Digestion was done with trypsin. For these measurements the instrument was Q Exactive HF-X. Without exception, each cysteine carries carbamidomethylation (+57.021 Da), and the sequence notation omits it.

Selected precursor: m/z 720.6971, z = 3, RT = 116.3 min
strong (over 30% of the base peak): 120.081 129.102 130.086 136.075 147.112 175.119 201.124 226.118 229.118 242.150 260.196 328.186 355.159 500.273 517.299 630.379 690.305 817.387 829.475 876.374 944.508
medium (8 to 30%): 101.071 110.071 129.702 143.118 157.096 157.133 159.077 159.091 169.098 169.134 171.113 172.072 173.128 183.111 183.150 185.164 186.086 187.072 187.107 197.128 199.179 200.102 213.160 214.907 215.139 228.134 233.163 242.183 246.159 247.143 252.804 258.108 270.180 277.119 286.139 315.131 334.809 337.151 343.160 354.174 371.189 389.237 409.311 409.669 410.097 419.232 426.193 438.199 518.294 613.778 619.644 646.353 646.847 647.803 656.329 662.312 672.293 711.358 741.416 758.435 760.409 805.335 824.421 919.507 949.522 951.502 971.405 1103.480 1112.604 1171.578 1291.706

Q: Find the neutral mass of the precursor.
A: 2159.069 Da, from (m/z − 1.00728) × 3.

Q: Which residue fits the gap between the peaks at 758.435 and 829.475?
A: The peaks are 71.040 apart, matching alanine (A) with residue mass 71.037.

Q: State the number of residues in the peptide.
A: Its length is 20 residues.

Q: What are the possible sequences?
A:
1) APQETYADIGGLDAQIQEIK, probability 99%

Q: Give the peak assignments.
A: b8 876.374, y8 944.508, y1-H2O 129.102, y1 147.112, y7 829.475, imm Y 136.075, y5 630.379, b6 690.305, y4 517.299, PQE internal 355.159, y4-NH3 500.273, y1-NH3 130.086, y2 260.196, DIG internal 286.139, IGG internal 228.134, DIGG internal 343.160, b4 426.193, b6-H2O 672.293, IQE internal 371.189, imm Q 101.071, y6 758.435, a6 662.312, y6-NH3 741.416, DAQ internal 315.131, b11 1103.480, y3 389.237, y2-H2O 242.183, PQE-H2O internal 337.151, b2 169.098